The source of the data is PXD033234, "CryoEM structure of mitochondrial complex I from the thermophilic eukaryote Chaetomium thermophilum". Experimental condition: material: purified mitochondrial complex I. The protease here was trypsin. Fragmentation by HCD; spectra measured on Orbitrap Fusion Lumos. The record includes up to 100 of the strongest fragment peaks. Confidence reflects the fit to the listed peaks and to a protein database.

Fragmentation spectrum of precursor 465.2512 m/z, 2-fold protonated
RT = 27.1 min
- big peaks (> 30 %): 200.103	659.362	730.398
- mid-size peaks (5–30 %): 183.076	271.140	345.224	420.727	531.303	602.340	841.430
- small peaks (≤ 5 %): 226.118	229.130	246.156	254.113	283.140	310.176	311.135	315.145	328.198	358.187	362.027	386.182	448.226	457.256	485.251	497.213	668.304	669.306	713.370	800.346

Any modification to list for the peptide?
No modifications to list.

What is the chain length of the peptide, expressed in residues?
Peptide length = 9 residues.

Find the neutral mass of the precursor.
928.488 Da, obtained as 2 × (m/z − 1.00728).

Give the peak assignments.
246.16 -> y2+; 345.22 -> y3+; 531.30 -> y4+; 602.34 -> y5+; 659.36 -> y6+; 730.40 -> y7+; 200.10 -> b2+; 271.14 -> b3+; 229.13 -> y2-NH3+; 328.20 -> y3-NH3+; 713.37 -> y7-NH3+; 841.43 -> y8-NH3+; 183.08 -> b2-NH3+; 254.11 -> b3-NH3+; 311.14 -> b4-NH3+; 315.15 -> int(GAW); 386.18 -> int(AGAW)

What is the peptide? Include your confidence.
1. AQAGAWVAR (99%)

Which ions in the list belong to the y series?
y2, y3, y4, y5, y6 and y7.

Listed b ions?
b2 and b3.

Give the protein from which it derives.
Putative exocyst complex component sec3 protein (CTHT_0043330, G0S8T7, Chaetomium thermophilum), residues 658 to 666.

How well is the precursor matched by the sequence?
The m/z calculates to 465.2512, so the error is -0.1 ppm.